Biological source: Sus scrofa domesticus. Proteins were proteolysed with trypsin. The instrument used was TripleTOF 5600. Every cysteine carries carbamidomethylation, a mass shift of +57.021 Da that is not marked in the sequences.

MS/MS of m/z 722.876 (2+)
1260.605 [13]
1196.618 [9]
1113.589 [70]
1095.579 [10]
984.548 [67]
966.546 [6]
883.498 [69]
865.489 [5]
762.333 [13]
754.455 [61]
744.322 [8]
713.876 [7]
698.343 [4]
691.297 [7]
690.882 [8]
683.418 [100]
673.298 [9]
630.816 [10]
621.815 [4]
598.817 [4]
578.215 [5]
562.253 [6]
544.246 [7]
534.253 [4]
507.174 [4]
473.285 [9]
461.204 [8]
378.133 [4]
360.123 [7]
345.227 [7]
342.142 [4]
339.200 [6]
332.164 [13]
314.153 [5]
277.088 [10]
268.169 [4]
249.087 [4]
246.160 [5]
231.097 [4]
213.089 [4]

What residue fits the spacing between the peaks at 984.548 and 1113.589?
The gap is 129.041, which matches glutamate (E), residue mass 129.043.

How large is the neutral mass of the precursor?
The m/z less the proton mass (1.00728), all multiplied by 2, is 1443.737 Da.

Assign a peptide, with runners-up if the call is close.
{"ALM[Oxidation]ETEAPLQVAR": 0.99}

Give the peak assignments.
246.160 is y2, 345.227 is y3, 473.285 is y4, 683.418 is y6, 754.455 is y7, 883.498 is y8, 984.548 is y9, 1113.589 is y10, 630.816 is y11(2+), 332.164 is b3, 461.204 is b4, 562.253 is b5, 691.297 is b6, 762.333 is b7, 865.489 is y8-H2O, 966.546 is y9-H2O, 1095.579 is y10-H2O, 1196.618 is y11-CH4SO, 598.817 is y11-CH4SO(2+), 621.815 is y11-H2O(2+), 314.153 is b3-H2O, 544.246 is b5-H2O, 744.322 is b7-H2O, 713.876 is p-H2O(2+), 213.089 is int(ET-H2O), 231.097 is int(ET), 339.200 is int(PLQ), 360.123 is int(M[Oxidation]ET-H2O), 378.133 is int(M[Oxidation]ET), 507.174 is int(M[Oxidation]ETE)

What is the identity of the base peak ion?
m/z 683.418 is due to y6, that is, the last 6 residues (PLQVAR), charge 1+.

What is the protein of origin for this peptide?
Tektin (TEKT3, F1SDE8), residues 184 to 196 (shared; other genes: 3).